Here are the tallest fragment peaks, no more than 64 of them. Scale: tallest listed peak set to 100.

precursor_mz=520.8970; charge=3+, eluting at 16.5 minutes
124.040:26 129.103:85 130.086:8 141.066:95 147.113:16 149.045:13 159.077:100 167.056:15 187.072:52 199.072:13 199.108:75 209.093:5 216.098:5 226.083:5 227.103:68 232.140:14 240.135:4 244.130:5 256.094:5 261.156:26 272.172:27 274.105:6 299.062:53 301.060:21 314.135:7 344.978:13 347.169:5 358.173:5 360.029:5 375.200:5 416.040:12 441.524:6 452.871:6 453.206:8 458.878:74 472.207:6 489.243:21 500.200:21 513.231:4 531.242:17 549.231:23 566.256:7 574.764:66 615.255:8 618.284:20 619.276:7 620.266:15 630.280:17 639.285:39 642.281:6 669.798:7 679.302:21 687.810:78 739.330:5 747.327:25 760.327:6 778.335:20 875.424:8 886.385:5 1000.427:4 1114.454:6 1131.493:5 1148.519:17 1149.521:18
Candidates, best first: {"GEPESGEKEENNNK": 0.99}
Formula: C61H97N19O29
Precursor error: -0.5 ppm
Matched intensity: 67%
Bonds covered: 11 of 13
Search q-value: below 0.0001
Protein's organism: Mus musculus
Measured neutral mass: 1559.669 Da
Order taken from the database: G1-E2, G6-E7
Assigned peaks:
129.103	y1-H2O
130.086	y1-NH3
147.113	y1
159.077	a2
187.072	b2
199.108	internal-EP-CO
209.093	internal-EP-H2O
227.103	internal-EP
244.130	y2-NH3
256.094	internal-ESG-H2O
261.156	y2
274.105	internal-ESG
314.135	internal-PES
358.173	y3-NH3
375.200	y3
458.878	y12^3
472.207	b9^2
489.243	y4
500.200	b5
531.242	y9^2
566.256	y10-NH3^2
574.764	y10^2
618.284	y5
630.280	y11-H2O^2
639.285	y11^2
679.302	y12-NH3^2
687.810	y12^2
747.327	y6
875.424	y7
1131.493	y10-NH3
1148.519	y10
1149.521	y10 M+1
Probable second peptide in the scan: M[+15.9949]DGTASDDGR (2+, m/z 520.70): y2 232.140, y3 347.169, y5 549.231, y6 620.266, y8 778.335

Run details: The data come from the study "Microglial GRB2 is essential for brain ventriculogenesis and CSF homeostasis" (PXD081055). The material is from Mus musculus. The protease used was trypsin. Instrument = Q Exactive Plus; fragmentation = HCD.